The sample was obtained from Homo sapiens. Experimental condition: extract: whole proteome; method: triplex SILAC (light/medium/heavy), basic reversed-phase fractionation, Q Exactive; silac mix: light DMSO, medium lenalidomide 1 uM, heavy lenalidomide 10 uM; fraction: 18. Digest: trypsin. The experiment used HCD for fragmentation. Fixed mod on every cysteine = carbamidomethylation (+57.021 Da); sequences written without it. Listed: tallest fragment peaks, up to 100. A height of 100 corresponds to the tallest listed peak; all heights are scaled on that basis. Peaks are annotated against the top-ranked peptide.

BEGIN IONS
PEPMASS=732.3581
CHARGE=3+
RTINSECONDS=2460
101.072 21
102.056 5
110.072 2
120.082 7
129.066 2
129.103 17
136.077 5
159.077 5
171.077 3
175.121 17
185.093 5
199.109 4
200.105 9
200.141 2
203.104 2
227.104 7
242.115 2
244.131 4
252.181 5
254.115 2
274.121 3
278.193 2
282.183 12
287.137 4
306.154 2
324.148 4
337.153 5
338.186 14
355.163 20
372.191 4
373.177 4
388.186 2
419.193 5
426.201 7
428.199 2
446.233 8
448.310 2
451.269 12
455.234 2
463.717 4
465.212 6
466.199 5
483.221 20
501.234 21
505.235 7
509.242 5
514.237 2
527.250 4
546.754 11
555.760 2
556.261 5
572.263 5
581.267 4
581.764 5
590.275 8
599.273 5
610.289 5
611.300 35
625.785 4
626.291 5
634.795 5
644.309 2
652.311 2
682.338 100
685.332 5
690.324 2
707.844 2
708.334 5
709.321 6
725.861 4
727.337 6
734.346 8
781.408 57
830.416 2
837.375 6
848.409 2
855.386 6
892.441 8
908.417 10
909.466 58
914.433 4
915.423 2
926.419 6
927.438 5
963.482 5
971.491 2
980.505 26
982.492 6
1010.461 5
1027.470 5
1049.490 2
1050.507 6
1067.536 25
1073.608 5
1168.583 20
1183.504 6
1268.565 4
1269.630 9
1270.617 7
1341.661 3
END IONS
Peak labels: 101.072 immonium Q, 102.056 a1, 136.077 immonium Y, 159.077 int SA, 175.121 y1, 185.093 int TT-H2O, 199.109 int PE-CO, 200.105 int QA, 203.104 int TT, 227.104 int PE, 242.115 b4-H2O(2+), 244.131 int DK, 287.137 int SAQ, 306.154 y4(2+), 338.186 y2, 355.163 b3-H2O, 372.191 int DKQ, 373.177 b3, 388.186 int TSAQ, 419.193 b7-H2O(2+), 426.201 int PEQA, 428.199 b7(2+), 451.269 y3, 455.234 y7(2+), 463.717 b8(2+), 483.221 b4-H2O, 501.234 b4, 505.235 b9-H2O(2+), 514.237 b9(2+), 527.250 int PEQAT, 555.760 b10-H2O(2+), 581.267 b5-NH3, 599.273 b11-H2O(2+), 611.300 y4, 634.795 b12-H2O(2+), 682.338 y5, 709.321 b6-H2O, 725.861 y13-H2O(2+), 727.337 b6, 781.408 y6, 837.375 b7-H2O, 855.386 b7, 892.441 y7-NH3, 908.417 b8-H2O, 909.466 y7, 926.419 b8, 963.482 y8-NH3, 980.505 y8, 1010.461 b9-NH3, 1027.470 b9, 1050.507 y9-NH3, 1067.536 y9, 1168.583 y10, 1269.630 y11
Top candidate: EDKQPEQATTSAQVACLYR (secure)
Share of listed intensity explained: 75%
Protein's organism: Homo sapiens
Measured neutral mass: 2194.052 Da